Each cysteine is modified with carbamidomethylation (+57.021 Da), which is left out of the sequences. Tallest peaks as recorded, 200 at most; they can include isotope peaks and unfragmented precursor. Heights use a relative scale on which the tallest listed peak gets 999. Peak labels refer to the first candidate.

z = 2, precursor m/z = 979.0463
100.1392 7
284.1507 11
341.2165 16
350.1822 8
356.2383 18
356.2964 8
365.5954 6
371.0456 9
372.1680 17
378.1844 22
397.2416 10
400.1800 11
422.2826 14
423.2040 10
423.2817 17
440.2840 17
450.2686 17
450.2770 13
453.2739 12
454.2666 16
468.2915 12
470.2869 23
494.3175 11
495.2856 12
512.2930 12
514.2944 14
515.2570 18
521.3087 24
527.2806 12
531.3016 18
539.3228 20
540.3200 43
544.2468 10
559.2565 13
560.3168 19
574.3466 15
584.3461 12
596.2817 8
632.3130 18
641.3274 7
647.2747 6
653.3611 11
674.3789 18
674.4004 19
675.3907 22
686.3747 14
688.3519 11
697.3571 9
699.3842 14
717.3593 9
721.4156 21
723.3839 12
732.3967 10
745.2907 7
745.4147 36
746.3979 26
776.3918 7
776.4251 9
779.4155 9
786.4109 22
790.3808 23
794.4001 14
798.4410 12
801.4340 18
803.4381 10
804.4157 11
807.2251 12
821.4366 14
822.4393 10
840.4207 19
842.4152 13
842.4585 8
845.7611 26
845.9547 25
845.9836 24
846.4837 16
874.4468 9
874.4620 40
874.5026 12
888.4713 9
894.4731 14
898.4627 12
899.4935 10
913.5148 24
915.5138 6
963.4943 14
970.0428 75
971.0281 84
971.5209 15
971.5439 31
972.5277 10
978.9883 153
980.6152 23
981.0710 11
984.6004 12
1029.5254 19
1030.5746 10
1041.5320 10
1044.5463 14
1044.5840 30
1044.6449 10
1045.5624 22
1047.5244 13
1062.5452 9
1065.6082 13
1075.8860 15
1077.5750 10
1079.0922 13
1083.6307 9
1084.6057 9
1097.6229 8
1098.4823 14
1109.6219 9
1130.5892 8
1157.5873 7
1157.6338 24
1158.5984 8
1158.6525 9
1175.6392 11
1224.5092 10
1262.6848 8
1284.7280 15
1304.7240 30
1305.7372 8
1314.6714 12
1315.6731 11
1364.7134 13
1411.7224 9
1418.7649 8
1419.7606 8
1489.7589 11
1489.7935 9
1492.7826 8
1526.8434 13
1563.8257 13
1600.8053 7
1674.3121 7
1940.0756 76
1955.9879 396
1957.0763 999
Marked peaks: a5 440.2840, b5-18 450.2686, b5 468.2915, b6-18 521.3087, b6 539.3228, b7 653.3611, y6 674.3789, y14^2+ 745.4147, y7-17 786.4109, y7 803.4381, y8 874.4620, b9 913.5148, precursor-18^2+ 970.0428, y10 1044.5840, b11-18 1065.6082, b11 1083.6307, y11 1157.6338, y12 1304.7240, y12 13C 1305.7372, y13 1418.7649, y13 13C 1419.7606, y14 1489.7935, precursor 1957.0763
Ranked matches:
- APVTVANFIGLAEGKIDNK | 90%
Mass error: +5.1 ppm
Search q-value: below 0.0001
Precursor neutral mass: 1956.078 Da
Order not fixed by the main ion series: A1-V5, G10-L11, G14-K19

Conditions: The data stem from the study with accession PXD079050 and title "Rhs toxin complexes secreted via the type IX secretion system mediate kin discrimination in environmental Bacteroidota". Organism: Chryseobacterium nematophagum. Sample conditions: material: culture supernatant (secreted proteins); time: overnight culture; extract: TCA precipitation. The peptides come from proteins digested with trypsin. Spectra were acquired on timsTOF HT.